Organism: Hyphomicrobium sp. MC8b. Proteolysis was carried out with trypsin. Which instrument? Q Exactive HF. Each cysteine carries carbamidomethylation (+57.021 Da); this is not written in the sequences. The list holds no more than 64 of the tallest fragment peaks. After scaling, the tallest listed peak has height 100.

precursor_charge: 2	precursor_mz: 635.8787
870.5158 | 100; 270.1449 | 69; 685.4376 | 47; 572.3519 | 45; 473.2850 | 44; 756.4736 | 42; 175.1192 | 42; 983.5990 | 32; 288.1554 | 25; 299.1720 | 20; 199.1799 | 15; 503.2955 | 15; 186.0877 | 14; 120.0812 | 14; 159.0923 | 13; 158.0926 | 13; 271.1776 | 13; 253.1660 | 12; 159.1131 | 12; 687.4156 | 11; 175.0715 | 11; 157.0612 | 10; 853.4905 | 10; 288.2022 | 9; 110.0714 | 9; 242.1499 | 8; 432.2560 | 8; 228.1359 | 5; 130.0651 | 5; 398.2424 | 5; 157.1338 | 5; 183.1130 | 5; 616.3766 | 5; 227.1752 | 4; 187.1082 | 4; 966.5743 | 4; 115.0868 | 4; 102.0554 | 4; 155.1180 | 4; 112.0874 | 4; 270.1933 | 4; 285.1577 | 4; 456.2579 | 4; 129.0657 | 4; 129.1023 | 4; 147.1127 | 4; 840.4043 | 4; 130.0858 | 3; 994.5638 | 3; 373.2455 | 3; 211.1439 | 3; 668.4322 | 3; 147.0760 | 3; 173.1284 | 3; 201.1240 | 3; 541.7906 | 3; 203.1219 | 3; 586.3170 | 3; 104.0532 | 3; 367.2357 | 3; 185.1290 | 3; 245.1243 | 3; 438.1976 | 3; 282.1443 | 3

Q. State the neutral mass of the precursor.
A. 1269.743 Da = 2 × (m/z − 1.00728).

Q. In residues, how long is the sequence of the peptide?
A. It has 12 residues.

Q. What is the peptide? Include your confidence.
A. SSLINALVGQLR [secure]

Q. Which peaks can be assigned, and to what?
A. 175.1192 is y1; 288.2022 is y2; 473.2850 is y4; 572.3519 is y5; 685.4376 is y6; 756.4736 is y7; 870.5158 is y8; 983.5990 is y9; 175.0715 is b2; 288.1554 is b3; 586.3170 is b6; 158.0926 is y1-NH3; 270.1933 is y2-H2O; 271.1776 is y2-NH3; 456.2579 is y4-NH3; 853.4905 is y8-NH3; 966.5743 is y9-NH3; 157.0612 is b2-H2O; 270.1449 is b3-H2O; 147.0760 is a2; 157.1338 is AL-CO internal; 173.1284 is SL-CO internal; 183.1130 is SL-H2O internal; 185.1290 is AL internal; 186.0877 is NA internal; 199.1799 is LI-CO internal; 201.1240 is SL internal; 227.1752 is LI internal; 228.1359 is IN internal; 242.1499 is QL internal; 285.1577 is VGQ internal; 299.1720 is INA internal; 398.2424 is NALV internal; 112.0874 is R-NH3 immonium